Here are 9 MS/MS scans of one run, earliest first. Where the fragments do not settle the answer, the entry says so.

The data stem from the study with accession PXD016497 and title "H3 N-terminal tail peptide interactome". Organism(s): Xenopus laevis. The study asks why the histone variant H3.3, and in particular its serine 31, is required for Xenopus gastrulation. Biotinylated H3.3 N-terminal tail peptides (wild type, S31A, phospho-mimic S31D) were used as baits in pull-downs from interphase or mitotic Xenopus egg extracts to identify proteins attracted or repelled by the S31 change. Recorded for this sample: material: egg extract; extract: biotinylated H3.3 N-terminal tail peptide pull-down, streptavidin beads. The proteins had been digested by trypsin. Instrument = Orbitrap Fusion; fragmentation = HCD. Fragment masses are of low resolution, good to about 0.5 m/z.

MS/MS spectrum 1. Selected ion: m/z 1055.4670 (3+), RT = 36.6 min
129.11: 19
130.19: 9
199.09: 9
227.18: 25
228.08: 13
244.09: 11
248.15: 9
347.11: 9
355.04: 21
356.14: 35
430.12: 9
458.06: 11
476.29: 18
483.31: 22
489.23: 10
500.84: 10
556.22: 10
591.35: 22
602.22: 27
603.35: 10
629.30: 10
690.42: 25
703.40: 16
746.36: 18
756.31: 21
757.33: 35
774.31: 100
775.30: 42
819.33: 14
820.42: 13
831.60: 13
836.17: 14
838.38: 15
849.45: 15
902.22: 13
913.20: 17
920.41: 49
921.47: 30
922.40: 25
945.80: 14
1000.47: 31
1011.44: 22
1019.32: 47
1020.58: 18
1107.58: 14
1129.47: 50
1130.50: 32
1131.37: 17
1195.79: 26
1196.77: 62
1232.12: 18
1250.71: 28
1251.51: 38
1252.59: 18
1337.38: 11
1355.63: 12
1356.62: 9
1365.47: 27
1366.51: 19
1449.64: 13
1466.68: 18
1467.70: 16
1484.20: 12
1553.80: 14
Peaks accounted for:
mz,ion
248.15,y2
347.11,y3
476.29,y4
591.35,y5
690.42,y6
819.33,y7
920.41,y8
1019.32,y9
1250.71,y12
1365.47,y13
1466.68,y14
1553.80,y15
244.09,b2
602.22,b5
703.40,b6
774.31,b7
1000.47,b9
500.84,b9++
1129.47,b10
1355.63,b12
129.11,y1-H2O
227.18,b2-NH3
756.31,b7-H2O
757.33,b7-NH3
746.36,a7
603.35,b5 13C
775.30,b7 13C
921.47,y8 13C
1130.50,b10 13C
1356.62,b12 13C
1366.51,y13 13C
1467.70,y14 13C
Sequences that fit:
1. KDNEDTAPEEPEQQSTN(+0.98)GSSVTEVDEVTK, 45%

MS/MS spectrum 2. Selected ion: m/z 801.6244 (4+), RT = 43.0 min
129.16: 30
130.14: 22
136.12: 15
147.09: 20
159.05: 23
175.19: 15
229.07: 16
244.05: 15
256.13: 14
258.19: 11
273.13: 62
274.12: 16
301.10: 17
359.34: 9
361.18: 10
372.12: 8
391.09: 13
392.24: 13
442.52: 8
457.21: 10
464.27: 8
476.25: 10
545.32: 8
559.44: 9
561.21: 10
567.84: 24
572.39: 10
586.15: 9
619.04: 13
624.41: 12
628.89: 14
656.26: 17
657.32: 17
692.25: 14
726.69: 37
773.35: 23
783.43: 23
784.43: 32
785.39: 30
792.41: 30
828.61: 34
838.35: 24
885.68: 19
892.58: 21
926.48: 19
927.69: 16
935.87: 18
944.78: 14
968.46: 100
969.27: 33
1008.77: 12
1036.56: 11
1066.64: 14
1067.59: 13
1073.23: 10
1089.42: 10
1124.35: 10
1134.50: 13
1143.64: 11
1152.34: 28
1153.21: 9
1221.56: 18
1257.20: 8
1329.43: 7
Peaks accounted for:
mz,ion
147.09,y1
926.48,y8
1089.42,y9
545.32,y9++
619.04,y10++
792.41,y14++
828.61,y15++
1066.64,y19++
1152.34,y21++
935.87,y25+++
968.46,y26+++
301.10,b2
692.25,b5
838.35,b15++
559.44,b15+++
129.16,y1-H2O
457.21,y4-H2O
1329.43,y24-NH3++
273.13,a2
136.12,imm(Y)
159.05,imm(W)
Sequences that fit:
1. NWPMYAHGNPEHLAGSGFFYTGHRDNVK selected as M+1, 90%

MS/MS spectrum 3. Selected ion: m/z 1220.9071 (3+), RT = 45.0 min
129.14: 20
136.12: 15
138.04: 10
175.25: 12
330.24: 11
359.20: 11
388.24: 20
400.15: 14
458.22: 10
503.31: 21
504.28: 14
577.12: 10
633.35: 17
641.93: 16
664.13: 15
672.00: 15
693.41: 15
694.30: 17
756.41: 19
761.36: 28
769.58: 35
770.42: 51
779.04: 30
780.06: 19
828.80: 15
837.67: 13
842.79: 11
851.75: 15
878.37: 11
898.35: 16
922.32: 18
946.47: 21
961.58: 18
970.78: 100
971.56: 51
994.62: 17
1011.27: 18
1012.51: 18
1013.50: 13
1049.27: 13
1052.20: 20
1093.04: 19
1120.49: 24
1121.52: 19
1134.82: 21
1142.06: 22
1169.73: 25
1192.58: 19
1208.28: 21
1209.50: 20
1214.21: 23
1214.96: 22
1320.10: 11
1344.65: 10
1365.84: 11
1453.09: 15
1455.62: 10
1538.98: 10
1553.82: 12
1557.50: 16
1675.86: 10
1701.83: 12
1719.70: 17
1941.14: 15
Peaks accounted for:
mz,ion
138.04,y2++
388.24,y3
503.31,y4
946.47,y8
1120.49,y10
1553.82,y15
878.37,y17++
922.32,y18++
970.78,y19++
1052.20,y20++
1134.82,y31+++
898.35,b7
1455.62,b12
779.04,b13++
1719.70,b14
961.58,y19-H2O++
1214.21,p-H2O+++
136.12,imm(Y)
1121.52,y10 13C
Sequences that fit:
1. EQFQHVELDSNQTYPSTTTSSSASSTNIDDLKK selected as M+2, 99%

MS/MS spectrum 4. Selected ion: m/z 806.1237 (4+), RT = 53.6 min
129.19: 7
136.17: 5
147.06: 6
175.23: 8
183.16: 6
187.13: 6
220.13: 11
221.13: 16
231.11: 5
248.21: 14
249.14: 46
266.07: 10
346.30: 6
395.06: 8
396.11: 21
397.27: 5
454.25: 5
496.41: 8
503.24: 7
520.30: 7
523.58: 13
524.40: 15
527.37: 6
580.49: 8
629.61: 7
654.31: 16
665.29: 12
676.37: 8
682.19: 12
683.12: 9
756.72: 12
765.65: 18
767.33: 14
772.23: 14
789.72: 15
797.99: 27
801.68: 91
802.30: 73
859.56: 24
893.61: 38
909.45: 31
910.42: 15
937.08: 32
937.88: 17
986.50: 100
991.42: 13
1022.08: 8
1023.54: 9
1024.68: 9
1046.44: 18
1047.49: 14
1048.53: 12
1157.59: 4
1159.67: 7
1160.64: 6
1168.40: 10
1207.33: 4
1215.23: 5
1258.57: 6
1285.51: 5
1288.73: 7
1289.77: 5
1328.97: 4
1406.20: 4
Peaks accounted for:
mz,ion
175.23,y1
654.31,y6
767.33,y7
909.45,y9
1046.44,y10
1159.67,y11
1157.59,y22++
772.23,y22+++
1215.23,y23++
859.56,y24+++
937.08,y26+++
266.07,b2
454.25,b7++
248.21,b2-H2O
249.14,b2-NH3
396.11,b3-NH3
801.68,p-H2O++++
136.17,imm(Y)
397.27,b3-NH3 13C
910.42,y9 13C
1047.49,y10 13C
1160.64,y11 13C
Sequences that fit:
1. QHFMTFDSDRSGTVEGHELHAALGAMGYR selected as M+1, 99%

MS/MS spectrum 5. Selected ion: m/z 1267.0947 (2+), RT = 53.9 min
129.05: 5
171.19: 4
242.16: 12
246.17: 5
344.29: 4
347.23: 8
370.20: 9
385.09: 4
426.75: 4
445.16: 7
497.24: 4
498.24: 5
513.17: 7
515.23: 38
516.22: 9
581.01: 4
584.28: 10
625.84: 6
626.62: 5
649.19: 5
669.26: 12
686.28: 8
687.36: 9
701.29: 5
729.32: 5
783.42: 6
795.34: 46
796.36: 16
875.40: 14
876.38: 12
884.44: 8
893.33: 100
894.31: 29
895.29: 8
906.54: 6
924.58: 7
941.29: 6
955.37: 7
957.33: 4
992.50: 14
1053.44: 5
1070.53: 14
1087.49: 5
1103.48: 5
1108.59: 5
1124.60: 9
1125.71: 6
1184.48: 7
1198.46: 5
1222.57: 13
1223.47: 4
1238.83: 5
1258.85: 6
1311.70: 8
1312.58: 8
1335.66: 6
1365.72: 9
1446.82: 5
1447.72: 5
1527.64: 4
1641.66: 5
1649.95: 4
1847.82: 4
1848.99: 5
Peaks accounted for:
mz,ion
246.17,y2
347.23,y3
515.23,y5
796.36,y7
893.33,y8
992.50,y9
1222.57,y11
1335.66,y12
1847.82,y17
242.16,b2
370.20,b3
686.28,b6
783.42,b7
884.44,b8
941.29,b9
1070.53,b10
1198.46,b11
1311.70,b12
129.05,y1-H2O
497.24,y5-H2O
498.24,y5-NH3
584.28,y6-H3PO4
795.34,y8-H3PO4
875.40,y8-H2O
1103.48,y10-H2O
1124.60,y11-H3PO4
1365.72,y13-H3PO4
1446.82,y13-NH3
669.26,b6-NH3
1053.44,b10-NH3
516.22,y5 13C
894.31,y8 13C
1125.71,y11-H3PO4 13C
1223.47,y11 13C
1312.58,b12 13C
1447.72,y13-NH3 13C
1848.99,y17 13C
Sequences that fit:
1. IQQSDNPTGEQITEVPNS(+79.97)PATVK, 98%

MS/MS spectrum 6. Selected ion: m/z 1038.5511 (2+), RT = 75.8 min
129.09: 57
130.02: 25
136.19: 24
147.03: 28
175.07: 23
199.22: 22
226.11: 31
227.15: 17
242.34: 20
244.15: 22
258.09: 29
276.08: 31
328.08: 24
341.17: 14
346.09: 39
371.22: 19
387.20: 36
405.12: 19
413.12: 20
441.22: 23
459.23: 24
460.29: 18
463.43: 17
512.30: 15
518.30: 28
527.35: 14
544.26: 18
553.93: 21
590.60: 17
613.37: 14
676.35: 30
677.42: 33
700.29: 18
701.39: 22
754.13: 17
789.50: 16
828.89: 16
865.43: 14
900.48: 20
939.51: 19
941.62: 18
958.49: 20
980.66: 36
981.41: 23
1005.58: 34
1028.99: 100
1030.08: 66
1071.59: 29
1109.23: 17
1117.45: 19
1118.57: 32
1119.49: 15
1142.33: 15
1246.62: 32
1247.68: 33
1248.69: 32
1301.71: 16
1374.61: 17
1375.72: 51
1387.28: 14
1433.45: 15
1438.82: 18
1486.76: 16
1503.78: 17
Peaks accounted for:
mz,ion
147.03,y1
276.08,y2
405.12,y3
518.30,y4
676.35,y6
789.50,y7
1005.58,y9
1118.57,y10
1247.68,y11
1375.72,y12
1503.78,y13
865.43,y15++
346.09,b3
459.23,b4
700.29,b6
1486.76,b13
129.09,y1-H2O
258.09,y2-H2O
387.20,y3-H2O
328.08,b3-H2O
441.22,b4-H2O
939.51,b8-H2O
544.26,a5
900.48,y8-H2O or b16++
1028.99,p-H2O++
1119.49,y10 13C
1248.69,y11 13C
Sequences that fit:
1. ESELLQKEISQ(+0.98)LSALEEK selected as M+1, 50%
2. ESELLQ(+0.98)KEISQLSALEEK selected as M+1, 25%
3. ESELLQKEISQLSALEEK selected as M+2, 10%
A deamidated peptide is hard to tell from a heavier isotope of the unmodified one.

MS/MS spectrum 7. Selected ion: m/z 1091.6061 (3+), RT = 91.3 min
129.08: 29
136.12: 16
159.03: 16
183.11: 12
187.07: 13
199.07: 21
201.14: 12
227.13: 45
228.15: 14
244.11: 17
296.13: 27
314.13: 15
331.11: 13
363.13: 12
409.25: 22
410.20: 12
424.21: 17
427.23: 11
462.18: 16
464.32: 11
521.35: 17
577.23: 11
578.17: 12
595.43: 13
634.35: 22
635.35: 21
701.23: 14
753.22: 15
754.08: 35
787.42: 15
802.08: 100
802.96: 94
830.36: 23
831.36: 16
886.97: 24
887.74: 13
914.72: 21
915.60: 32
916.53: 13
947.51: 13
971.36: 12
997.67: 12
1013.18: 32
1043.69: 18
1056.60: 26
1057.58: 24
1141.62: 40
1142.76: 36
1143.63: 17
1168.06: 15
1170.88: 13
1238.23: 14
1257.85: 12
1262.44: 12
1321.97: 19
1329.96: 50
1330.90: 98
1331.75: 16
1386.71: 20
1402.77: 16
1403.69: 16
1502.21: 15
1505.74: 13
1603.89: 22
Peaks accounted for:
mz,ion
331.11,y3
787.42,y7
915.60,y8
1141.62,y10
1505.74,y14
802.08,y15++
578.17,y16+++
1013.18,y19++
1329.96,y25++
886.97,y25+++
1386.71,y26++
187.07,b2
129.08,y1-H2O
201.14,y2-NH3
314.13,y3-NH3
595.43,b6-H2O
159.03,a2
916.53,y8 13C
1142.76,y10 13C
Sequences that fit:
1. SVPESLPPVNLLPVPEPPPAVPEKPTEEIAK selected as M+2, 90%

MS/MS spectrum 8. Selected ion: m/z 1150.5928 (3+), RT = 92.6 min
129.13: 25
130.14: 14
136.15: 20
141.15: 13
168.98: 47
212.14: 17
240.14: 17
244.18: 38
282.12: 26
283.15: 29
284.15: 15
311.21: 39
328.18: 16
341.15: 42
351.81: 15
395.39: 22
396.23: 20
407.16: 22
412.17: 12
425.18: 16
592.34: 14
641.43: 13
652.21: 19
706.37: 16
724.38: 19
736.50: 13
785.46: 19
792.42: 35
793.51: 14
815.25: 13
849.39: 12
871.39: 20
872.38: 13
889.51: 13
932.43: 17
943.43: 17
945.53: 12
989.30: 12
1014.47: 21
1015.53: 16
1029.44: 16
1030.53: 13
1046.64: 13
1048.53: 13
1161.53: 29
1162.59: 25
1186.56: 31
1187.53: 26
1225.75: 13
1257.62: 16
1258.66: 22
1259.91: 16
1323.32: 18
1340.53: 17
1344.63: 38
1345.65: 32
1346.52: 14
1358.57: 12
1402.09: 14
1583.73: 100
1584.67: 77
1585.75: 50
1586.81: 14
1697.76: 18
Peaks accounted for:
mz,ion
244.18,y2
407.16,y3
652.21,y6
815.25,y7
943.43,y8
1014.47,y9
1186.56,y11
1257.62,y12
1344.63,y13
1583.73,y16
792.42,y16++
849.39,y17++
1046.64,y21++
341.15,b3
412.17,b4
641.43,b6
889.51,b8
1161.53,b11
1258.66,b12
736.50,b14++
129.13,y1-H2O
724.38,b7-H2O
871.39,b8-H2O
1029.44,b10-H2O
136.15,imm(Y)
872.38,b8-H2O 13C
1015.53,y9 13C
1162.59,b11 13C
1187.53,y11 13C
1345.65,y13 13C
1584.67,y16 13C
Sequences that fit:
1. VIQAQTTFSANPVNPAILPAASAATAQYGGMYPK selected as M+1, 98%

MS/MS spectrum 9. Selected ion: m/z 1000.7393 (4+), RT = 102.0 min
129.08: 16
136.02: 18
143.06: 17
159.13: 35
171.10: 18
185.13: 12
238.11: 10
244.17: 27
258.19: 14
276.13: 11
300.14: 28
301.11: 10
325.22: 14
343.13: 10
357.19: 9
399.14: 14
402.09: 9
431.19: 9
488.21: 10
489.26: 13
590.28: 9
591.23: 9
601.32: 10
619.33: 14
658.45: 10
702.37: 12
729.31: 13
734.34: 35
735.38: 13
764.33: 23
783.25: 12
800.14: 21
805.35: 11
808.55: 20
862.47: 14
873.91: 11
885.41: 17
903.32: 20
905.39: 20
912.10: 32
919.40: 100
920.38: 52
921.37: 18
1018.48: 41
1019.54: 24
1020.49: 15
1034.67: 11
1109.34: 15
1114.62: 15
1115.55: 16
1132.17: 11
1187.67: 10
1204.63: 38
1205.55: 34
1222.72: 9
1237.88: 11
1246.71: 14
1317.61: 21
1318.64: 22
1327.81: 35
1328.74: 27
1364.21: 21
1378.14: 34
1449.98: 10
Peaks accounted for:
mz,ion
276.13,y2
489.26,y4
590.28,y5
734.34,y7
862.47,y8
919.40,y9
1018.48,y10
1204.63,y11
1317.61,y12
912.10,y17++
171.10,b2
300.14,b3
399.14,b4
729.31,b7
1114.62,b11
658.45,b13++
129.08,y1-H2O
357.19,y3-H2O
783.25,b8-NH3
143.06,a2
136.02,imm(Y)
159.13,imm(W)
735.38,y7 13C
920.38,y9 13C
1019.54,y10 13C
1205.55,y11 13C
Sequences that fit:
1. AVEVDNTASNLNSNDAFVLTTPSASYLWVGQGSTNVEK selected as M+1, 90%